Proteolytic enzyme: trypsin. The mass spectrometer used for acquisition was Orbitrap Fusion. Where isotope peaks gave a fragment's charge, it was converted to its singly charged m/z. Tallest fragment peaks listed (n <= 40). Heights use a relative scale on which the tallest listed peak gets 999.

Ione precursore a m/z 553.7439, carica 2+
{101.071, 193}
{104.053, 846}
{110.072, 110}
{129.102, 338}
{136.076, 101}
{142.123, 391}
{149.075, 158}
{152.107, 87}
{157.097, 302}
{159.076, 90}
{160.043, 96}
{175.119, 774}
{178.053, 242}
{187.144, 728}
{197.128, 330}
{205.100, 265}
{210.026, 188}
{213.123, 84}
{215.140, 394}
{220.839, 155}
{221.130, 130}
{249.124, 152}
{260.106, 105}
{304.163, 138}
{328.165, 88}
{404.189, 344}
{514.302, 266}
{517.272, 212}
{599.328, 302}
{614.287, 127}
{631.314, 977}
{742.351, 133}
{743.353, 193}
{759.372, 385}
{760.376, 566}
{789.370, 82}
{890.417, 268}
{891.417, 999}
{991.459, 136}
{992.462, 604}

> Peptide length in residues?
It has 9 residues.

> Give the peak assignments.
y1 +R 175.119, y2 +E 304.163, y6 789.370, y8 +AM 991.459, a2 159.076, imm(Q) 101.071, imm(M) 104.053

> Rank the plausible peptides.
DAMEQLDER
Assignment confidence: very likely

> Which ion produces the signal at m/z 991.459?
m/z 991.459 represents y8, namely the last 8 residues (AMEQLDER), charge 1+.

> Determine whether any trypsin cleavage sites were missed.
Zero.

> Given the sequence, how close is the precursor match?
Expected m/z 553.7428; deviation +2.0 ppm.